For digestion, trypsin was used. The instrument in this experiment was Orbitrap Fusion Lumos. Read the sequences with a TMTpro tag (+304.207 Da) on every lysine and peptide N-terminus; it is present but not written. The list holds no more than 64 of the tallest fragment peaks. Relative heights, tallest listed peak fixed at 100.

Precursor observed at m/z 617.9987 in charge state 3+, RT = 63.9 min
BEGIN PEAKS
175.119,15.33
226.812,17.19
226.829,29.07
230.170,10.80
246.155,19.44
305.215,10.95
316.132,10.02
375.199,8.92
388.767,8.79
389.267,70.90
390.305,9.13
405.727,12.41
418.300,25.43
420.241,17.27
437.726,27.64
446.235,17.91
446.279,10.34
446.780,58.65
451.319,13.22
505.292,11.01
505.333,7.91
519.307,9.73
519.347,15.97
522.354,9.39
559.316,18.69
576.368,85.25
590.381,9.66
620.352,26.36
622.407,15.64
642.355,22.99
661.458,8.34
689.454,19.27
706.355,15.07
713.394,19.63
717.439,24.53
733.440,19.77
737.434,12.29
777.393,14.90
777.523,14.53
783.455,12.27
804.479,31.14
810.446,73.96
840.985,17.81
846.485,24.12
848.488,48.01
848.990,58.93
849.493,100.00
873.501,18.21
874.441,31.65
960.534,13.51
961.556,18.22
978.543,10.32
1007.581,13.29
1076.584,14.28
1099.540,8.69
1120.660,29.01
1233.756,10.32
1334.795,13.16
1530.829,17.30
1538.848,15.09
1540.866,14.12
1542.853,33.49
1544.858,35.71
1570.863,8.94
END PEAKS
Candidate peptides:
* ITGIDSSPAM[+15.9949]IAEAR [secure]
Modifications: oxidation on M10
Formula: C72[13C]7H135N19[15N]2O27S
Mass error: +0.5 ppm
Share of listed intensity explained: 39%
Backbone bonds with an ion: 13 of 14
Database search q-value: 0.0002
Fragment assignments:
175.119,y1
246.155,y2
305.215,cleaved tag
316.132,int PAM[+15.9949]
375.199,y3
390.305,a1
405.727,y8-CH4SO(2+)
418.300,b1
437.726,y8(2+)
446.235,y4
519.347,b2
559.316,y5
576.368,b3
642.355,y6-CH4SO
661.458,a4
689.454,b4
706.355,y6
713.394,y7-CH4SO
777.393,y7
804.479,b5
810.446,y8-CH4SO
873.501,b6-H2O
874.441,y8
960.534,b7-H2O
978.543,b7
1099.540,y11-CH4SO
Further peaks fit a co-eluting peptide: DVTIIDDGKLR (3+, m/z 618.37): b2 519.307, b4 733.440, y4 777.523, b6 961.556, y6 1007.581, b7 1076.584, y7 1120.660, y8 1233.756, y9 1334.795